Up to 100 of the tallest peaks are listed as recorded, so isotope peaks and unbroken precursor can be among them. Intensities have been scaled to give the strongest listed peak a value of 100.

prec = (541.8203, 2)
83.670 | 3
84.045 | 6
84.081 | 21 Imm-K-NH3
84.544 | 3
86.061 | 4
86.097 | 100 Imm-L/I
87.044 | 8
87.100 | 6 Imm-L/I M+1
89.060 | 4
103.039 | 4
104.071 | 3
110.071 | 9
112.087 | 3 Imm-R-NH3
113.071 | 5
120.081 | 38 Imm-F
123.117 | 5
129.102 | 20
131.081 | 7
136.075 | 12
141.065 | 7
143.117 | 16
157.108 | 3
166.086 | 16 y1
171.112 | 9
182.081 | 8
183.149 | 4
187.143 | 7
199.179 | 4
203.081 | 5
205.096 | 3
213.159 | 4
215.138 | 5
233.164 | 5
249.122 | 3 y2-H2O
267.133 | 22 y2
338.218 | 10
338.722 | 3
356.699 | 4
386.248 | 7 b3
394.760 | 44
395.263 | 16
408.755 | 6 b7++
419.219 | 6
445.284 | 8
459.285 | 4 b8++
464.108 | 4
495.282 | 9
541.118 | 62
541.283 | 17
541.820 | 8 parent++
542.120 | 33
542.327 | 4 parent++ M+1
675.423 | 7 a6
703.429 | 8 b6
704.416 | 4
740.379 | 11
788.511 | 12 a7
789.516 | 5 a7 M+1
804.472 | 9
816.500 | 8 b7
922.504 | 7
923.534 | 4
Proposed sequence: RTKIGFITF
Confidence in the match: very likely
Other candidates: none close
PTMs: none | Error: -2.2 ppm | Share of listed intensity explained: 39% | Bond coverage: 4 of 8 | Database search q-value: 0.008 | Protein: Protein transport protein Sec24A (SEC24A, O95486) | Residues: 541-549 | Measured neutral mass: 1081.626 Da | Order taken from the database: R1-K3, I4-F6

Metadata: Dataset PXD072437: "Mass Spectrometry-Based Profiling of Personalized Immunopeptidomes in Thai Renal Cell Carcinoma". Species: Homo sapiens. Immunopeptidomes of renal cell carcinoma tumours from 13 patients were profiled to find tumour-specific HLA class I ligands and neoantigens. Patient exome sequencing gave personalised protein databases. Peptides were identified by database search and de novo sequencing, and each tumour's peptides were fractionated and run as a fraction series. Enzyme field: none; sample not digested. Instrument of acquisition: Q Exactive HF.